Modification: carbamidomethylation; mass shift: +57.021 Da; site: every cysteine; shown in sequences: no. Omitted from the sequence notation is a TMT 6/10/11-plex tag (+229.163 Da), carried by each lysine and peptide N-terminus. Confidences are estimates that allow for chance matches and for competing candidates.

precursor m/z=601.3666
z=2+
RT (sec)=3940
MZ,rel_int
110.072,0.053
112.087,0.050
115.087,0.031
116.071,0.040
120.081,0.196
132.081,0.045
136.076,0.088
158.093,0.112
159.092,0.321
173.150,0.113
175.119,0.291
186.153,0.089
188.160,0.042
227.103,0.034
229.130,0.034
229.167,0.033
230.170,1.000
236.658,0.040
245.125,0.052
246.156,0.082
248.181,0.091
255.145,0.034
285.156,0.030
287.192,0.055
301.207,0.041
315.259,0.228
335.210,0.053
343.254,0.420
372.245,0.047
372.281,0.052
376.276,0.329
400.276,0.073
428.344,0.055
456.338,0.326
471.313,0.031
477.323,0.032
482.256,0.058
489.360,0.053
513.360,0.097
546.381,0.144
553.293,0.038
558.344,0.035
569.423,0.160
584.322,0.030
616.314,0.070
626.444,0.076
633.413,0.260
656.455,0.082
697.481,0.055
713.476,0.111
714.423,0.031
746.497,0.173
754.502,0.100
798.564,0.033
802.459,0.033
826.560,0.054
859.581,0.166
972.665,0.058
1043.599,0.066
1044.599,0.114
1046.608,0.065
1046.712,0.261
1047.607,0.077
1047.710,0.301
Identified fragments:
175.12: y1 +R
802.46: y7
287.19: b1 +G
400.28: b2 +I
513.36: b3 +L
626.44: b4 +L
697.48: b5 +A
754.50: b6 +G
158.09: y1-17
245.13: y2-17
372.28: a2
112.09: R-17 immonium
159.09: W immonium
230.17: cleaved tag
Assignment: GILLAGWSR (99%)
Modified residues: only the fixed ones
Formula: C53[13C]4H93N14[15N]O13
Calculated monoisotopic mass: 1200.7182 Da
Error: +0.4 ppm
Precursor neutral mass: 1200.719 Da
Residues whose order the peaks leave open: W7-S8

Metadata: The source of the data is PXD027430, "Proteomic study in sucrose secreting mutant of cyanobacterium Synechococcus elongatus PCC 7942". Organism of origin: Synechococcus elongatus PCC 7942 = FACHB-805. Proteomic analysis of a Synechococcus elongatus PCC 7942 strain engineered for inducible sucrose secretion, to see how sucrose export changes the proteome. Samples were TMT-labelled and pooled, so the single run holds several conditions mixed together. The sample: strain: PCC 7942. For digestion, trypsin was used. The instrument in this experiment was Q Exactive HF.